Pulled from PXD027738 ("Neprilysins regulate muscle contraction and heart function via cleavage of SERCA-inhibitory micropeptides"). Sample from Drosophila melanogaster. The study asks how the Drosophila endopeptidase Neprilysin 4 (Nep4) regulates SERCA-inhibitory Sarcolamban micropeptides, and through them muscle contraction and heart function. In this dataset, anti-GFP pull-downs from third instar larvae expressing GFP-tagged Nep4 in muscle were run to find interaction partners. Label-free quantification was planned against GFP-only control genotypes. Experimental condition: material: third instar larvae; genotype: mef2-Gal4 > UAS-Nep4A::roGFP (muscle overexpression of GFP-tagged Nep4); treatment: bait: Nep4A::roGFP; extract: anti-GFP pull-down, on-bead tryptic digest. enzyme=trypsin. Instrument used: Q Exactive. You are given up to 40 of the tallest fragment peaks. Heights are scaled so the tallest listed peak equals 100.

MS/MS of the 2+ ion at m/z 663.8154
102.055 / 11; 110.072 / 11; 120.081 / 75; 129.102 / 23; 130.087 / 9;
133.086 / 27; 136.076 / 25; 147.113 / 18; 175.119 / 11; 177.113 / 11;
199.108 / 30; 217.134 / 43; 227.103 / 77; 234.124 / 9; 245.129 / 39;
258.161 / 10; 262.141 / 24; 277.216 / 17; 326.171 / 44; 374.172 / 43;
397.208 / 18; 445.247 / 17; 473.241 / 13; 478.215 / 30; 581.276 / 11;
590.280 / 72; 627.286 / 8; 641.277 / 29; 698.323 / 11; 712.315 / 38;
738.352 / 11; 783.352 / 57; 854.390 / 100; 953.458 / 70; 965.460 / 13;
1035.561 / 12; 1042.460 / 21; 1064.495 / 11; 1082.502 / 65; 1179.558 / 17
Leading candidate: FPEVAAAYSEDK (secure, 99%)
Mods: none
Theoretical neutral mass: 1325.6139 Da
Mass error: +1.7 ppm
Intensity explained: 85%
From protein: Peptidyl-prolyl cis-trans isomerase (Dmel\CG11858, Q9VBU4)
Protein's organism: Drosophila melanogaster
Measured neutral mass: 1325.616 Da
Fragment ions:
102.055 / 11 = Imm-E; 110.072 / 11 = unknown; 120.081 / 75 = Imm-F; 129.102 / 23 = y1-H2O+; 130.087 / 9 = y1-NH3+;
133.086 / 27 = unknown; 136.076 / 25 = Imm-Y; 147.113 / 18 = y1+; 175.119 / 11 = unknown; 177.113 / 11 = unknown;
199.108 / 30 = internal PE-CO; 217.134 / 43 = a2+; 227.103 / 77 = internal PE; 234.124 / 9 = unknown; 245.129 / 39 = b2+;
258.161 / 10 = unknown; 262.141 / 24 = y2+; 277.216 / 17 = unknown; 326.171 / 44 = internal PEV; 374.172 / 43 = b3+;
397.208 / 18 = internal PEVA; 445.247 / 17 = a4+; 473.241 / 13 = b4+; 478.215 / 30 = y4+; 581.276 / 11 = y11-H2O++;
590.280 / 72 = y11++; 627.286 / 8 = unknown; 641.277 / 29 = y5+; 698.323 / 11 = unknown; 712.315 / 38 = y6+;
738.352 / 11 = unknown; 783.352 / 57 = y7+; 854.390 / 100 = y8+; 953.458 / 70 = y9+; 965.460 / 13 = unknown;
1035.561 / 12 = unknown; 1042.460 / 21 = unknown; 1064.495 / 11 = y10-H2O+; 1082.502 / 65 = y10+; 1179.558 / 17 = y11+